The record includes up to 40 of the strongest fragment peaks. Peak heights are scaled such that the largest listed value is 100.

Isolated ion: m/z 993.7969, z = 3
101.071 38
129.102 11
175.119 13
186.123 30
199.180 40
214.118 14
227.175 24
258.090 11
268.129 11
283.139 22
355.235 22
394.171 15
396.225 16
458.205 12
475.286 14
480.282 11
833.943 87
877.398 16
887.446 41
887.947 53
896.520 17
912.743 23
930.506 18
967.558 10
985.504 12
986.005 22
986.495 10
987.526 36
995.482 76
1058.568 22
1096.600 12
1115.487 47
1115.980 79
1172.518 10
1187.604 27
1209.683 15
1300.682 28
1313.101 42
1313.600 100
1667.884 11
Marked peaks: {"101.071": "Imm-Q", "175.119": "y1", "199.180": "a2", "227.175": "b2", "355.235": "b3", "877.398": "y8", "985.504": "b18-18^2", "986.005": "b18-18^2+i", "1115.487": "y20^2", "1115.980": "y20^2+i", "1313.101": "y24^2", "1313.600": "y24^2+i"}
Best candidate: IIQPNALPGDIKYDDYNGDGNISSEDR
Posterior probability: 60%
Next best: other (prob. 40%)

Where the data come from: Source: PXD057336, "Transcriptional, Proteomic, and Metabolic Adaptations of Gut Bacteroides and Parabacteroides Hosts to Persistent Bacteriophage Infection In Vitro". Proteins were digested with trypsin. MS2 spectra: HCD, acquired on Orbitrap Exploris 480.